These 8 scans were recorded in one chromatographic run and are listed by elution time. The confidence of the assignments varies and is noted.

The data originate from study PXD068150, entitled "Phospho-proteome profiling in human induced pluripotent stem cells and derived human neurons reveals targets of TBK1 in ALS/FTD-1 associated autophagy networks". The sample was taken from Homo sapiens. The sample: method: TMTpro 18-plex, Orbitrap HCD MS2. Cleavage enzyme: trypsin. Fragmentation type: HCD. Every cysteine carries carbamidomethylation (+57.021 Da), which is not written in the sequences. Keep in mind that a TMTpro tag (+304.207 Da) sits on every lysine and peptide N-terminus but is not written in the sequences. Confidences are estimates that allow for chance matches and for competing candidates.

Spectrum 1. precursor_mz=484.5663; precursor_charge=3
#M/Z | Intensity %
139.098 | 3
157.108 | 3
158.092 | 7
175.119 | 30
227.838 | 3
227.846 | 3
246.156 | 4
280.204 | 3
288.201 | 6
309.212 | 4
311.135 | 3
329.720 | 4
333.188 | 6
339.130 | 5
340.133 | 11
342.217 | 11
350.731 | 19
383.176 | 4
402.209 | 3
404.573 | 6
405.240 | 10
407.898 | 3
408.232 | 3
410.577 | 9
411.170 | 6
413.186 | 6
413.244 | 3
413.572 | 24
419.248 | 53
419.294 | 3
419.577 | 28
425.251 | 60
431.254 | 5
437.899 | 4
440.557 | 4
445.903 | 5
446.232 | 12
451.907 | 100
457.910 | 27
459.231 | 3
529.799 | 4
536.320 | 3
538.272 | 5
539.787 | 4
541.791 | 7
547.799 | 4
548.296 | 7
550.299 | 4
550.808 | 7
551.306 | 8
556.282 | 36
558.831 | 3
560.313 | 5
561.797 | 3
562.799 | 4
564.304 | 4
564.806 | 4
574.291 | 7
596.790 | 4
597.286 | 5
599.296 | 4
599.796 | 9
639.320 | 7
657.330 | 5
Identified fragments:
451.907  precursor-98(3+)
556.282  y6-98
175.119  y1
350.731  b3-98(2+)
158.092  y1-17
333.188  y3
246.156  y2
309.212  b2(2+)
402.209  y4-98
459.231  y5-98
157.108  y1-18
Shortlist: {"RRT[Phospho]PGS[Phospho]SAR": 0.95}
Precursor mass error: +0.2 ppm
Intensity explained: 33%
Cleavages seen: 4 of 8
Protein match: PAXIP1-associated glutamate-rich protein 1 (PAGR1, Q9BTK6)

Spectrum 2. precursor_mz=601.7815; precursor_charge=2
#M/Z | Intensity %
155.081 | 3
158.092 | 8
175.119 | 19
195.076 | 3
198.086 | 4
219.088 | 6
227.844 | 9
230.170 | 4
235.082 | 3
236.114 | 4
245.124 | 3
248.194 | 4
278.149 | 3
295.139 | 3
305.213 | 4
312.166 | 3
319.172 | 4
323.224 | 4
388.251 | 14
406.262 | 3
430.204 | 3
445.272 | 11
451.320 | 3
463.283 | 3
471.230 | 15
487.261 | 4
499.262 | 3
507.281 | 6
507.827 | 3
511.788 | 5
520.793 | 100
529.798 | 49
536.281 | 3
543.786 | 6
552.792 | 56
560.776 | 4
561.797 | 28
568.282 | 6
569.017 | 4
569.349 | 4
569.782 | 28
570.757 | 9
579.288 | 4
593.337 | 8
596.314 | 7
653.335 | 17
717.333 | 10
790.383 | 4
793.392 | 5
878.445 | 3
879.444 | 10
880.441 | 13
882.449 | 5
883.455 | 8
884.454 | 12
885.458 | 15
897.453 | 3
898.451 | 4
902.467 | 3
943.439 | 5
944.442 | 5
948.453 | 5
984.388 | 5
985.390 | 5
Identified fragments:
552.792  precursor-98(2+)
569.782  precursor-64(2+)
175.119  y1
653.335  y7-64
445.272  b2-98
717.333  y7
158.092  y1-17
596.314  y6-64
319.172  y3
305.213  cleaved tag
499.262  y5-64
245.124  y2-17
Shortlist: {"T[Phospho]GPPM[Oxidation]GSR": 0.95}
Precursor mass error: -0.2 ppm
Intensity explained: 28%
Cleavages seen: 3 of 7
Protein match: Eukaryotic translation initiation factor 4H (EIF4H, Q15056)

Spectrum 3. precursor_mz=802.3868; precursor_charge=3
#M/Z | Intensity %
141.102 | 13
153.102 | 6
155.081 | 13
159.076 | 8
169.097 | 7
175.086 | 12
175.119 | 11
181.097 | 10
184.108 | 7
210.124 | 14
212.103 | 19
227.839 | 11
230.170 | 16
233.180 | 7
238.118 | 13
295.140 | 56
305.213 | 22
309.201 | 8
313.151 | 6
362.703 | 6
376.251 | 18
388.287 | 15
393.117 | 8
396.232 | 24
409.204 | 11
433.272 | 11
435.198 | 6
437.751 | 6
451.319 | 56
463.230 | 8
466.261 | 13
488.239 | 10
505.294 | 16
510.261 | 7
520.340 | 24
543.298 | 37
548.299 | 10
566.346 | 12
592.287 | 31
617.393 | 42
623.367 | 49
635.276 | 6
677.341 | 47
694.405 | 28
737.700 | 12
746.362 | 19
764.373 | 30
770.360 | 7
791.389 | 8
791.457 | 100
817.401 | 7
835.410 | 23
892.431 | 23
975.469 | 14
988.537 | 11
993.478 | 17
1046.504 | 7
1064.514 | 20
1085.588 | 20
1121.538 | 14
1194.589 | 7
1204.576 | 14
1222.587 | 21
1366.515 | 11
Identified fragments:
791.457  y5
451.319  y1
623.367  y3
677.341  b4
543.298  y9-98(2+)
592.287  y9(2+)
764.373  b5
694.405  y4
396.232  y5(2+)
835.410  b6
892.431  b7
305.213  cleaved tag
1222.587  b11
1085.588  y9-98
1064.514  b9
212.103  internal PGG
746.362  b5-18
376.251  b1
993.478  b8
505.294  b2
1121.538  b10
1204.576  b11-18
975.469  b8-18
466.261  y7-98(2+)
155.081  internal PG
141.102  internal PA-28
566.346  y2
988.537  y8-98
159.076  internal SA
393.117  internal PGGT[Phospho]
817.401  b6-18
169.097  internal PA
1046.504  b9-18
1194.589  a11
437.751  y6-98(2+)
313.151  internal GTPG
Shortlist: {"AEGDSAGTAGTPGGT[Phospho]PAGDK": 0.99}
Precursor mass error: -0.8 ppm
Intensity explained: 68%
Cleavages seen: 15 of 19
Protein match: SWI/SNF-related matrix-associated actin-dependent regulator of chromatin subfamily D member 2 (SMARCD2, Q92925)

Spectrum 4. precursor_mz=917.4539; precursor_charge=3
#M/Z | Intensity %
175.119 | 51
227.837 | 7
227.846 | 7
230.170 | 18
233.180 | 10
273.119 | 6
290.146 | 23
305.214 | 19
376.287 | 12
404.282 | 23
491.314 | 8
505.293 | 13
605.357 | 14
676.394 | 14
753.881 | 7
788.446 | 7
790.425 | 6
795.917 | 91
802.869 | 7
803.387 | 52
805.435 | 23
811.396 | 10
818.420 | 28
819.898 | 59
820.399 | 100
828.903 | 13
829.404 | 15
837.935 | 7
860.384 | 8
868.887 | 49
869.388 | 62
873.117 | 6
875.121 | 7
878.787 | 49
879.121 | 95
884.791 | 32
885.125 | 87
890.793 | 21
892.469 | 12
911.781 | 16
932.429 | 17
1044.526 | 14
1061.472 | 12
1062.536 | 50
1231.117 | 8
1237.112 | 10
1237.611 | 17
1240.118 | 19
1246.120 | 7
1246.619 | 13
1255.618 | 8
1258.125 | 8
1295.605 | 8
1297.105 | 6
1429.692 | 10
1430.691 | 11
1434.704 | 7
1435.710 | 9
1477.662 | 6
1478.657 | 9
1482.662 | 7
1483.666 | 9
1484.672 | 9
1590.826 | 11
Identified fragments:
795.917  y11(2+)
885.125  precursor-98(3+) iso1
803.387  y7
175.119  y1
1062.536  b8-98
884.791  precursor-98(3+)
404.282  b1
290.146  y2
805.435  b5
305.214  cleaved tag
932.429  y8
911.781  precursor-17(3+)
605.357  b3
676.394  b4
376.287  a1
1061.472  y9
892.469  b6
1590.826  y11
491.314  b2
788.446  internal PKEE
273.119  y2-17
Shortlist: {"VSNAESST[Phospho]PKEEPSSIEDR": 0.55, "VSNAESS[Phospho]TPKEEPSSIEDR": 0.40}
Positional isomers that this scan does not fully resolve.
Protein match: Fibroblast growth factor receptor substrate 2 (FRS2, Q8WU20)

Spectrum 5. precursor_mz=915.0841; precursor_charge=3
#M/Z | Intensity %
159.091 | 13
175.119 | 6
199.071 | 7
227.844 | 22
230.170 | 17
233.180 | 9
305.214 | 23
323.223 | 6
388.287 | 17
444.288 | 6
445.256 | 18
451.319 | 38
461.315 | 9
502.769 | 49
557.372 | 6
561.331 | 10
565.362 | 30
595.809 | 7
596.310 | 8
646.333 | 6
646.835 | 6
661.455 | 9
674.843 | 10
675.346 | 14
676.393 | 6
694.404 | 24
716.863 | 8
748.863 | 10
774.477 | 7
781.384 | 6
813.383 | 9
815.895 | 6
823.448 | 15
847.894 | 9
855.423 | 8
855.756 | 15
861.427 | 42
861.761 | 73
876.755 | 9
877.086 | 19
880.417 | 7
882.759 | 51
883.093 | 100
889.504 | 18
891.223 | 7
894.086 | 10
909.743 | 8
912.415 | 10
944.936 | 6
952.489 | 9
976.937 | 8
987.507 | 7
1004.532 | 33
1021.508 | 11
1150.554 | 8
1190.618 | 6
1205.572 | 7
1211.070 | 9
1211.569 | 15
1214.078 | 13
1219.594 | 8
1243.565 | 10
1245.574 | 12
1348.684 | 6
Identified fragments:
502.769  b6(2+)
451.319  y1
1004.532  b6
565.362  y2
694.404  y3
305.214  cleaved tag
445.256  b5(2+)
889.504  b5
823.448  y4
675.346  b9(2+) iso1
159.091  imm. W
1021.508  y6-98
674.843  b9(2+)
952.489  y5
461.315  b1
596.310  b7(2+) iso1
1150.554  y7-98
987.507  b6-17
774.477  b4
595.809  b7(2+)
1190.618  b7
1348.684  b9
557.372  b2-17
646.835  b8(2+) iso1
323.223  b3(2+)
676.393  y3-18
646.333  b8(2+)
Shortlist: {"RLAEDDWTGM[Oxidation]ES[Phospho]EEENK": 0.99}
Precursor mass error: -1.3 ppm
Intensity explained: 40%
Cleavages seen: 13 of 16
Protein match: Snurportin-1 (SNUPN, O95149)

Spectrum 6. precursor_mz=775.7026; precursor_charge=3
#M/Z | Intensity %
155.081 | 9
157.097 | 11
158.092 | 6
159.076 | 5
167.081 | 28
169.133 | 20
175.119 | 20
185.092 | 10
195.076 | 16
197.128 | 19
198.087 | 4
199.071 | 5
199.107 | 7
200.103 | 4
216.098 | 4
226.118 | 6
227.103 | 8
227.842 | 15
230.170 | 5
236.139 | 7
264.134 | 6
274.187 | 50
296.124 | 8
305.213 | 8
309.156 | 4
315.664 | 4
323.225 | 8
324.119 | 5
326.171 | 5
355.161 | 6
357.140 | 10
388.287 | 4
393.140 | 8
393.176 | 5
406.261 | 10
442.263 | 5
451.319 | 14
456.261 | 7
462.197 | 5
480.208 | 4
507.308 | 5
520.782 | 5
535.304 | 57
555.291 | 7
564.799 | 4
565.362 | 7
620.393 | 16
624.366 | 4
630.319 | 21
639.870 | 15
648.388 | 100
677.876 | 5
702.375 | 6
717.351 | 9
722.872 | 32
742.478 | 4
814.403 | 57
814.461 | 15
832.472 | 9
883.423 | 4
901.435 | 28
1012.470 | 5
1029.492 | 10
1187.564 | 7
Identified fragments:
648.388  b3
814.403  y8
535.304  b2
274.187  y2
901.435  y9
167.081  internal SP-18
630.319  y6
175.119  y1
620.393  a3
814.461  b5-98
157.097  internal SP-28
185.092  internal SP
357.140  internal PSGD
1029.492  y10
406.261  b1
717.351  y7
227.103  internal PE
305.213  cleaved tag
1187.564  y12
199.107  internal PE-28
158.092  y1-17
1012.470  y10-17
507.308  a2
159.076  internal SA
216.098  internal QS
883.423  y9-18
315.664  y6(2+)
198.087  internal QS-18
200.103  internal AQ
Shortlist: {"TELPS[Phospho]PESAQSPSPSGDVR": 0.98}
Precursor mass error: +0.1 ppm
Intensity explained: 64%
Cleavages seen: 11 of 18
Protein match: Microtubule-associated serine/threonine-protein kinase 4 (MAST4, O15021)

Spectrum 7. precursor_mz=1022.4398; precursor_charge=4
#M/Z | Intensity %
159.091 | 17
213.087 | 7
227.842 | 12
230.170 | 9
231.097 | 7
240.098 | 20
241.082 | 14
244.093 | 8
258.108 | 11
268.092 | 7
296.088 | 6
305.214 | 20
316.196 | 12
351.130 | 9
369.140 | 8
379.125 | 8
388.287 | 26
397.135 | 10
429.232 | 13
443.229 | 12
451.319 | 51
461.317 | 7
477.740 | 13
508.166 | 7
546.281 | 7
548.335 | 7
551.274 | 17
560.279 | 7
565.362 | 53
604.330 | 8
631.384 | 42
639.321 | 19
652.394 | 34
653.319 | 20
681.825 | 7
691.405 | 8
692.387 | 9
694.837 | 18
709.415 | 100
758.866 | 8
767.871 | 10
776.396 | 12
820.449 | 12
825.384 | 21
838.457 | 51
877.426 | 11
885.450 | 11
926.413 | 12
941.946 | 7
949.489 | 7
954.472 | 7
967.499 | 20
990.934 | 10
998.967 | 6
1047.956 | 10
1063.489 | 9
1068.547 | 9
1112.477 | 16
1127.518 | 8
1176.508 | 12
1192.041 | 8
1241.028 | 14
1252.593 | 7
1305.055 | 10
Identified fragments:
709.415  y4
565.362  y2
451.319  y1
838.457  y5
631.384  b3-98
652.394  y3
825.384  b11(2+)
305.214  cleaved tag
967.499  y6
240.098  internal EQ-18
653.319  b8(2+)
694.837  b9-18(2+)
159.091  imm. W
551.274  b7-18(2+)
1112.477  b16(2+)
1241.028  b18(2+)
477.740  b6-18(2+)
443.229  b5(2+)
926.413  b13(2+)
776.396  b11-98(2+)
1176.508  b17(2+)
820.449  y5-18
316.196  b3-98(2+)
877.426  b13-98(2+)
258.108  internal EQ
885.450  b5
1047.956  b15(2+)
990.934  b14(2+)
767.871  b10(2+)
1305.055  b19(2+)
692.387  y4-17
1068.547  y7
1063.489  b16-98(2+)
1192.041  b18-98(2+)
244.093  internal QD
1127.518  b17-98(2+)
691.405  y4-18
758.866  b10-18(2+)
604.330  b8-98(2+)
560.279  b7(2+)
231.097  internal TE
949.489  y6-18
548.335  y2-17
954.472  b6-18
941.946  b14-98(2+)
1252.593  y9-98
213.087  internal TE-18
461.317  b1
998.967  b15-98(2+)
Shortlist: {"RS[Phospho]TGVSFWTQDSDENEQEQQS[Phospho]DTEEGSNK": 0.70, "RST[Phospho]GVSFWTQDSDENEQEQQS[Phospho]DTEEGSNK": 0.25}
Positional isomers that this scan does not fully resolve.
Protein match: Protein phosphatase 1 regulatory subunit 12A (PPP1R12A, O14974)

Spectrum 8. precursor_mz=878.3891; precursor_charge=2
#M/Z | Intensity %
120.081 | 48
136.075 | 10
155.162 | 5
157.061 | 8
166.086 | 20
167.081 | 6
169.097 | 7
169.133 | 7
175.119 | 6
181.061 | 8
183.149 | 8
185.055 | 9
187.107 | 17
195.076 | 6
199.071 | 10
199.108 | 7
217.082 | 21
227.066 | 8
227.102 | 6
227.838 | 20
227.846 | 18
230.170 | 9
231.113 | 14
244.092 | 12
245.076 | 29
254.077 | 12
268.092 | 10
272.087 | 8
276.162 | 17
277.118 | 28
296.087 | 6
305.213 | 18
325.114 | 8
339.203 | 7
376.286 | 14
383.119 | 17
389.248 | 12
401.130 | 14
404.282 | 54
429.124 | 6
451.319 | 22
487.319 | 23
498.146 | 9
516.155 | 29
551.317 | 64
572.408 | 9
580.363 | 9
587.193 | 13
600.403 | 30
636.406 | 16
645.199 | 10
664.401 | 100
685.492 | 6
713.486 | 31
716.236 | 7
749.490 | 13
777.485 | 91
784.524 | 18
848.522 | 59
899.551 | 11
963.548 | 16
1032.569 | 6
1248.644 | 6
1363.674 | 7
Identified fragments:
664.401  b3
777.485  b4
551.317  b2
848.522  b5
404.282  b1
120.081  imm. F
713.486  b4-64
600.403  b3-64
245.076  internal ED
277.118  y2-18
487.319  b2-64
217.082  internal SE
166.086  y1
784.524  b5-64
305.213  cleaved tag
636.406  a3
963.548  b6
376.286  a1
749.490  a4
899.551  b6-64
199.071  internal SE-18
227.066  internal ED-18
1363.674  b10-98
1248.644  b9-98
1032.569  b7-98
Shortlist: {"VM[Oxidation]LLADS[Phospho]SEDEF": 0.60, "VM[Oxidation]LLADSS[Phospho]EDEF": 0.40}
Positional isomers that this scan does not fully resolve.
Protein match: Armadillo-like helical domain-containing protein 4 (ARMH4, Q86TY3)